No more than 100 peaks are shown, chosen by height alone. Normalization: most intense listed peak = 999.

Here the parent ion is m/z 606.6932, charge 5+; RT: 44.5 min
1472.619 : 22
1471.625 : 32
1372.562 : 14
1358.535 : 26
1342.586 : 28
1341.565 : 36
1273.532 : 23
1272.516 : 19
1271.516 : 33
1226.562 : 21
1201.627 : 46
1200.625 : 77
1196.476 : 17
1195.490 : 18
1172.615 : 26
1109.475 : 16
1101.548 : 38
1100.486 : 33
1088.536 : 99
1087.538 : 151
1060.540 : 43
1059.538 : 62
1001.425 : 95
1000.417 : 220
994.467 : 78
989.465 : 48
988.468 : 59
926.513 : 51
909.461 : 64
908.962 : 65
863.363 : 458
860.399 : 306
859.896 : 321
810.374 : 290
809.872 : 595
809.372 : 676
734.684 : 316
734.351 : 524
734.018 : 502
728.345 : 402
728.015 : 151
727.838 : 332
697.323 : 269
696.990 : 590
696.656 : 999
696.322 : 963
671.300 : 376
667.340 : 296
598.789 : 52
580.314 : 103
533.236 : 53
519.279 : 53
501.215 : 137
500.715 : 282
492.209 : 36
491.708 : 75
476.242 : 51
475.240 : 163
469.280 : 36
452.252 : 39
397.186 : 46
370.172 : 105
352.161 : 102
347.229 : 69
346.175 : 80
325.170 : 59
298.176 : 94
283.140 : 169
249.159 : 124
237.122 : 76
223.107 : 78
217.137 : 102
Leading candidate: SPIPGQSYLGTERPSSVSSVHSEGDYHR - very likely
PTMs: none
Chemical formula: C129H197N39O46
Calculated monoisotopic mass: 3028.4275 Da
Error: +0.7 ppm
Explained intensity: 54%
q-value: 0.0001
Protein: Nuclear receptor corepressor 1 (Ncor1, Q60974)
Protein's organism: Mus musculus
Peak identities: 475.240 -> y(3) | 863.363 -> y(7) | 1000.417 -> y(8) | 500.715 -> y(8)++ | 696.322 -> y(19)+++ | 734.018 -> y(20)+++ | 298.176 -> b(3) | 452.252 -> b(5) | 580.314 -> b(6) | 667.340 -> b(7) | 1101.548 -> b(11) | 491.708 -> y(8)-H2O++ | 283.140 -> int. PGQ | 370.172 -> int. PGQS | 533.236 -> int. PGQSY | 476.242 -> y(3) M+1 | 492.209 -> y(8)-H2O++ M+1 | 501.215 -> y(8)++ M+1 | 696.656 -> y(19)+++ M+1 | 696.990 -> y(19)+++ M+2 | 697.323 -> y(19)+++ M+3 | 734.351 -> y(20)+++ M+1 | 734.684 -> y(20)+++ M+2 | 1001.425 -> y(8) M+1

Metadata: organism=Mus musculus. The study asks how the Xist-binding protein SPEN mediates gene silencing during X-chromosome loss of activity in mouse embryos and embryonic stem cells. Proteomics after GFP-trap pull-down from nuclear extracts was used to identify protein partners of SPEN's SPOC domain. Sample conditions: material: nuclear extract; extract: GFP-trap immunoprecipitate. Enzymatic digestion was performed using trypsin. Tandem mass spectra were obtained on Q Exactive HF-X by means of HCD fragmentation.